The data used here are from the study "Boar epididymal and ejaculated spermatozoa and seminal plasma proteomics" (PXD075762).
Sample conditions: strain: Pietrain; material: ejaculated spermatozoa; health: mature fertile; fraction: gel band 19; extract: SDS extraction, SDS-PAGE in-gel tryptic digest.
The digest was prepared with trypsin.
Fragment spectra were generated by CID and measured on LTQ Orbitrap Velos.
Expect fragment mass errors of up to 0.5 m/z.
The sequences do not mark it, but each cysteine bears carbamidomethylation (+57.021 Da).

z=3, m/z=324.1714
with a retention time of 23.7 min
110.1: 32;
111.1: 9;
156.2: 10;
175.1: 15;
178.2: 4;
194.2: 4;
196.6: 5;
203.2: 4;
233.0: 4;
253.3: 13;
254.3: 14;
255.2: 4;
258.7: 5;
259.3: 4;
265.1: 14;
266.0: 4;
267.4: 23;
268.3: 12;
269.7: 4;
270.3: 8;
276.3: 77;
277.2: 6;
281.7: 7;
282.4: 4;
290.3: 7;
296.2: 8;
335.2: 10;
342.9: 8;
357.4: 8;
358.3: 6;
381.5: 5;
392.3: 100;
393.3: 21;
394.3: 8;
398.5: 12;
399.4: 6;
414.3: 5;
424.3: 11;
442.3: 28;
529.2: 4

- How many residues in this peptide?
  Its length is 8 residues.

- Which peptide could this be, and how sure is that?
  1) LRATHGCR, 0.98

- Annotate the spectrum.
  imm. H: 110.1
y1: 175.1
b2-NH3: 253.3
y4(2+): 265.1
b2: 270.3
b5(2+): 290.3
y2: 335.2
y3: 392.3
y3 13C: 393.3
b4-H2O: 424.3
b4: 442.3
y4: 529.2

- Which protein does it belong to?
  Acrosin-binding protein (ACRBP, Q29016), residues 62 to 69 (other genes whose proteins hold it: 1).

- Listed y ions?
  y1, y2, y3 and y4.

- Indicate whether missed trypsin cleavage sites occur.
  1, on the C-terminal side of R2.